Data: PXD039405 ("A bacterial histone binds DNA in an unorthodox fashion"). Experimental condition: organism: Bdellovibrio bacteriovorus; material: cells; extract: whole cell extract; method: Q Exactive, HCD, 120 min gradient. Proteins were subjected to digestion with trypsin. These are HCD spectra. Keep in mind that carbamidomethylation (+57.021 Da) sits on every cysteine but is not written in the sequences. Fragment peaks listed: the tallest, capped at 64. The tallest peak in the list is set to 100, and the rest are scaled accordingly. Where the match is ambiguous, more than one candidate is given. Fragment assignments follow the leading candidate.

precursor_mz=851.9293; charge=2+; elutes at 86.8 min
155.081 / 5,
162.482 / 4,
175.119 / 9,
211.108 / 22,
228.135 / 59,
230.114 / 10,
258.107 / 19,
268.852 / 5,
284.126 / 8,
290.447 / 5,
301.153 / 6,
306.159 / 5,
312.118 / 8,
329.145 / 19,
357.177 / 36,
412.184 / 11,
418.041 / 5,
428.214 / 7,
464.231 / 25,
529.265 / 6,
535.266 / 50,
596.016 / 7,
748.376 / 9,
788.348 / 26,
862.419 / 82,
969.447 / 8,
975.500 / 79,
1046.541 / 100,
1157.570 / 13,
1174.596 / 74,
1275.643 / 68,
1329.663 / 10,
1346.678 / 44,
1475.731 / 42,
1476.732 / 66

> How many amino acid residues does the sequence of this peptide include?
16 amino acid residues.

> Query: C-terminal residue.
R, that is, arginine.

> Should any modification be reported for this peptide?
No, none to report.

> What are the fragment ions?
m/z 175.119: y1
m/z 211.108: b2-NH3
m/z 228.135: b2
m/z 230.114: internal TQ
m/z 258.107: internal QE
m/z 301.153: internal ATQ
m/z 306.159: y2
m/z 329.145: internal QEA
m/z 357.177: b3
m/z 428.214: b4
m/z 464.231: y4
m/z 529.265: b5
m/z 535.266: y5
m/z 748.376: y7
m/z 862.419: y8
m/z 975.500: y9
m/z 1046.541: y10
m/z 1157.570: y11-NH3
m/z 1174.596: y11
m/z 1275.643: y12
m/z 1329.663: y13-NH3
m/z 1346.678: y13
m/z 1475.731: y14
m/z 1476.732: y14 iso1

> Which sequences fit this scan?
VQEATQAINNVAGTMR
Reliability: 99%

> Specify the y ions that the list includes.
y1, y2, y4, y5, y7, y8, y9, y10, y11, y12, y13 and y14.

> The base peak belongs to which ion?
m/z 1046.541 is assigned as y10, that is, the last 10 residues (AINNVAGTMR), charge 1+.

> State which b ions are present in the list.
b2, b3, b4 and b5.